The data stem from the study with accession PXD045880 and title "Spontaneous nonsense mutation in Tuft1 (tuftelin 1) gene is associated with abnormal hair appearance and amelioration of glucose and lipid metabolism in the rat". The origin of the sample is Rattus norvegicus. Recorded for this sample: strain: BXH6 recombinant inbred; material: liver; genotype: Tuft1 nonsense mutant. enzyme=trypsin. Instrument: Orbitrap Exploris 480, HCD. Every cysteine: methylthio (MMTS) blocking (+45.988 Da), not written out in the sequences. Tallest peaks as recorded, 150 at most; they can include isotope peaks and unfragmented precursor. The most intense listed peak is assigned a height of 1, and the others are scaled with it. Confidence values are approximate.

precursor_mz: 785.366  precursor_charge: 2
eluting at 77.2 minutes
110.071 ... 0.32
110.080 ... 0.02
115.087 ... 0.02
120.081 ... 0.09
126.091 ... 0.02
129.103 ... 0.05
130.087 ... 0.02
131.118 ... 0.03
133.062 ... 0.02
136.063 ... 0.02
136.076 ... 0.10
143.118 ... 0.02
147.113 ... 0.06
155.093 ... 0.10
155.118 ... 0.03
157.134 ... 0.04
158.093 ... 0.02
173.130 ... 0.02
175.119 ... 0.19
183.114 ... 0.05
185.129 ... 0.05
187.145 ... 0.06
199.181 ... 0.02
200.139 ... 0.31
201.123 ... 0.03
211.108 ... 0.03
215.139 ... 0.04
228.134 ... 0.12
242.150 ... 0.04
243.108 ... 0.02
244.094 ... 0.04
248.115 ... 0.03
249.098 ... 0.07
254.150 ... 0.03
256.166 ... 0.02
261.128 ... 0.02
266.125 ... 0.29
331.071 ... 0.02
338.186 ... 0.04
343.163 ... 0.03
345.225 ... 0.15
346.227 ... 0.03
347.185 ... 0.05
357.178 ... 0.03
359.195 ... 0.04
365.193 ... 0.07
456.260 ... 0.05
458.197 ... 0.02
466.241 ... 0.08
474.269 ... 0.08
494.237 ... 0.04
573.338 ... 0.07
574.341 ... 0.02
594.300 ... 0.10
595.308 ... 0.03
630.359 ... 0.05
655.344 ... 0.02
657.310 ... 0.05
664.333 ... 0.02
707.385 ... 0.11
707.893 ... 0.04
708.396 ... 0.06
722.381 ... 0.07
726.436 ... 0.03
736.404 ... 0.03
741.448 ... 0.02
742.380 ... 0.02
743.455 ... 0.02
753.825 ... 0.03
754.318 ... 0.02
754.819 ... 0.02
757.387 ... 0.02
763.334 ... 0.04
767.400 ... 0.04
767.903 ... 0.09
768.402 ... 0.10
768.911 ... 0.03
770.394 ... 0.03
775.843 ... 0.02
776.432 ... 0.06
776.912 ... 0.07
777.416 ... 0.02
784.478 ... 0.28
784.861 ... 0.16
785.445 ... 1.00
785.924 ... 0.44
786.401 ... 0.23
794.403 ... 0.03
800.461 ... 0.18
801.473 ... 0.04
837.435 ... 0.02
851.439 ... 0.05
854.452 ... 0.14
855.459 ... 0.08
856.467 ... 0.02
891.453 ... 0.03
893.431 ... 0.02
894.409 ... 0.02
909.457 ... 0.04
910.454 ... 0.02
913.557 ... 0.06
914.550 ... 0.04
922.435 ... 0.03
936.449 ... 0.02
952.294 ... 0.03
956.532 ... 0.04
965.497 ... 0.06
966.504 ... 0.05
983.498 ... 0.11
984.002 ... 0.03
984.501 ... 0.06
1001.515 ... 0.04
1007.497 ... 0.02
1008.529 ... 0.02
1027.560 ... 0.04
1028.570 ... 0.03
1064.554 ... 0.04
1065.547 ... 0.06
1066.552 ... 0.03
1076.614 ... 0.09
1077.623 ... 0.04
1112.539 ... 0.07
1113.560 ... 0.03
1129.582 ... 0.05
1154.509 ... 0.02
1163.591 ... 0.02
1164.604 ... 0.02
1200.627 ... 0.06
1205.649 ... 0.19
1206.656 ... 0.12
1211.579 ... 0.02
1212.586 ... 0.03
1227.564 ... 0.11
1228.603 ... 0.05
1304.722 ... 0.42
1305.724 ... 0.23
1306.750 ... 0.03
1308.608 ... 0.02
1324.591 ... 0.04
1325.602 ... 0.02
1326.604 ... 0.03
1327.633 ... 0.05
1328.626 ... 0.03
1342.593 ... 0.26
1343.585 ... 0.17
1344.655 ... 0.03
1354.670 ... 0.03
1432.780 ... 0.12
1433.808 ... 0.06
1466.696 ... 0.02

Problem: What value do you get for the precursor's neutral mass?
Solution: 1568.717 Da, where the mass equals 2 times (m/z − 1.00728).

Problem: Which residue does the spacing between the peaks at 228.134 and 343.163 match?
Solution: Measured gap 115.029 versus residue mass 115.027: a match to aspartate (D).

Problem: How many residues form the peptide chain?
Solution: 12 amino acid residues.

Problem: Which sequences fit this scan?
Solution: NLDDEEFLQQYR [very strong]

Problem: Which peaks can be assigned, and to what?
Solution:
a2+	200.14
y10+	1342.59
y1+	175.12
y10+ M+1	1343.59
y6+	854.45
b2+	228.13
y5+	707.39
y9+	1227.56
y7+	983.50
Imm-Y	136.08
y4+	594.30
Imm-F	120.08
y3+	466.24
y6+ M+1	855.46
y8+	1112.54
y7+ M+1	984.50
y2+	338.19
y10-H2O+	1324.59
b2-NH3+	211.11
y4+ M+1	595.31
y10-H2O+ M+2	1326.60
b3+	343.16
y1-NH3+	158.09
y10-H2O+ M+1	1325.60
y6+ M+2	856.47
y6-NH3+	837.44

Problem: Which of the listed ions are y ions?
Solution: y1, y2, y3, y4, y5, y6, y7, y8, y9 and y10.

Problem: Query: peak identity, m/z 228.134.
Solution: The signal at m/z 228.134 is annotated b2+: the first 2 residues (NL), charge 1+.